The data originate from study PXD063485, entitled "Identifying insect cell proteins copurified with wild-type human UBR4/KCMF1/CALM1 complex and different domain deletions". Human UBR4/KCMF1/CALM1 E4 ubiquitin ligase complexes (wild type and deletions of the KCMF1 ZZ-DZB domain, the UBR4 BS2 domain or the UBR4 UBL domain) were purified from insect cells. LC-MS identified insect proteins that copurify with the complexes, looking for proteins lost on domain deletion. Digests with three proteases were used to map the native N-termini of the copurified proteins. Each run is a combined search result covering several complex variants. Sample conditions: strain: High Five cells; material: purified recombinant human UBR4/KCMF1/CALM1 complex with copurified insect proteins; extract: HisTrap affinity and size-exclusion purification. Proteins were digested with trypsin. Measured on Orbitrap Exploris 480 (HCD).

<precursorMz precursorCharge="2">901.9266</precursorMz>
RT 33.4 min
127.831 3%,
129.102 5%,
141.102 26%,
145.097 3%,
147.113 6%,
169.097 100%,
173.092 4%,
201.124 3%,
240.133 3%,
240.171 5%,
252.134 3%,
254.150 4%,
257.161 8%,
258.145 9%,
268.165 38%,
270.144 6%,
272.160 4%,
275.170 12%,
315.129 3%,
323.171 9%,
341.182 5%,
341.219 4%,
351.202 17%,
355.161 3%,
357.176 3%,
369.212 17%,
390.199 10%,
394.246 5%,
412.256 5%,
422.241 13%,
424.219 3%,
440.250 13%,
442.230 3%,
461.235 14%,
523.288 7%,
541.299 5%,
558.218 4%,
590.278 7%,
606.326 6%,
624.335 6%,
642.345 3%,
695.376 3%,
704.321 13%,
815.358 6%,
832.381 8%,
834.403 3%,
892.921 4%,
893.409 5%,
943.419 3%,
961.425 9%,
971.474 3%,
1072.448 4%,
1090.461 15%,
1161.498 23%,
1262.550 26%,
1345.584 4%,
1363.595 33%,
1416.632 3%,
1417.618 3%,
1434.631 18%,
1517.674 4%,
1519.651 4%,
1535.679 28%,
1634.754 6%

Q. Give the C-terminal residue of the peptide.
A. Lysine [K].

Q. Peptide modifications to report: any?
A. No modifications to list.

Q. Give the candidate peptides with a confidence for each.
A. PAVTATTAEEQNEADQK
Posterior probability: 0.99

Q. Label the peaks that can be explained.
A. 169.097 = b2, 268.165 = b3, 1363.595 = y12, 1535.679 = y14, 141.102 = a2, 1262.550 = y11, 1161.498 = y10, 1434.631 = y13, 351.202 = b4-H2O, 369.212 = b4, 1090.461 = y9, 461.235 = y4, 704.321 = y6, 422.241 = b5-H2O, 440.250 = b5, 275.170 = y2, 390.199 = y3, 961.425 = y8, 258.145 = y2-NH3, 832.381 = y7, 257.161 = y2-H2O, 523.288 = b6-H2O, 590.278 = y5, 147.113 = y1, 815.358 = y7-NH3, 1634.754 = y15, 624.335 = b7-H2O, 541.299 = b6, 240.171 = a3, 412.256 = a5, 893.409 = prec-NH3 2+, 129.102 = y1-H2O, 1517.674 = y14-H2O, 173.092 = TA internal, 1072.448 = y9-H2O, 272.160 = AVT internal, 341.219 = a4, 892.921 = prec-H2O 2+, 254.150 = AVT-H2O internal, 1345.584 = y12-H2O, 1417.618 = y13-NH3, 1416.632 = y13-H2O, 971.474 = b10, 642.345 = b7, 145.097 = TA-CO internal, 201.124 = VT internal, 315.129 = NEA internal, 943.419 = y8-H2O, 695.376 = b8-H2O

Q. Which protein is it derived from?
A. Mediator of RNA polymerase II transcription subunit 15 isoform X1 (LOC113502404, A0A7E5WGE0), residues 2 to 18.

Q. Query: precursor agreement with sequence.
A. The calculated m/z is 901.9238, so the error is +3.1 ppm.

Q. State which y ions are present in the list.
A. y1, y2, y3, y4, y5, y6, y7, y8, y9, y10, y11, y12, y13, y14 and y15.

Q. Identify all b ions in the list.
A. b2, b3, b4, b5, b6, b7 and b10.